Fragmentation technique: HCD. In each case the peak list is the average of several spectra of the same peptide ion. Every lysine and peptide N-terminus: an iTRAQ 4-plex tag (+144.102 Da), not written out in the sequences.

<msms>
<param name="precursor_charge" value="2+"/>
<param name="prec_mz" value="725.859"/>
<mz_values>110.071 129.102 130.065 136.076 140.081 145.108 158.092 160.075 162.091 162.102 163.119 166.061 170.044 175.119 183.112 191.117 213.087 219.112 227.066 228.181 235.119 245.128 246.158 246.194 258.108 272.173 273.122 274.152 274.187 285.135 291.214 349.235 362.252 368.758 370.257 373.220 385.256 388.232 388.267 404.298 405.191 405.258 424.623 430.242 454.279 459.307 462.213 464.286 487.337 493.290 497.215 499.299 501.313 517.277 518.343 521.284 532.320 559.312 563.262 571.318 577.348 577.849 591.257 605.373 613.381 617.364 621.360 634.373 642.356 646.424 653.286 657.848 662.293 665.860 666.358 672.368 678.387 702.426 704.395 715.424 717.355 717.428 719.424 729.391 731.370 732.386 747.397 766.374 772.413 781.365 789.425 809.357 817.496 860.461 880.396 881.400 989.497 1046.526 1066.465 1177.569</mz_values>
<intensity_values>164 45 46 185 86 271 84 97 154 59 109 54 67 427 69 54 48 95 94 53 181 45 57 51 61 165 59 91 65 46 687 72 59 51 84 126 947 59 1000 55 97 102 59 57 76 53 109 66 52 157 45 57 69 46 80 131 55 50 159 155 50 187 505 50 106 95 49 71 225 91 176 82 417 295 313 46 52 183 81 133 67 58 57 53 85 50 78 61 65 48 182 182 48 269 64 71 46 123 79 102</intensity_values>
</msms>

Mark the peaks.
y1+ +R 175.119, y2+ +P 272.173, y3+ +I 385.256, y5+ +AD 571.318, y6+ +A 642.356, y7+ +F 789.425, y8+ +A 860.461, y9+ +E 989.497, y10+ +G 1046.526, y11+ +M 1177.569, b1+ +E 274.152, b2+ +M 405.191, b3+ +G 462.213, b4+ +E 591.257, b5+ +A 662.293, b6+ +F 809.357, b7+ +A 880.396, b9+ +AD 1066.465, y1-NH3+ 158.092, a1+ 246.158, a4+ 563.262, a6+ 781.365, int GEA 258.108, cleaved tag 145.108, b7+ iso1 881.400

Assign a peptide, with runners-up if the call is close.
EMGEAFAADIPR
Confidence: very high, 99%

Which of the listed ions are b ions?
b1, b2, b3, b4, b5, b6, b7 and b9.

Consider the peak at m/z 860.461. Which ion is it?
Identity of m/z 860.461: y8+ - the last 8 residues (AFAADIPR), charge 1+.

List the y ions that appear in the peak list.
y1, y2, y3, y5, y6, y7, y8, y9, y10 and y11.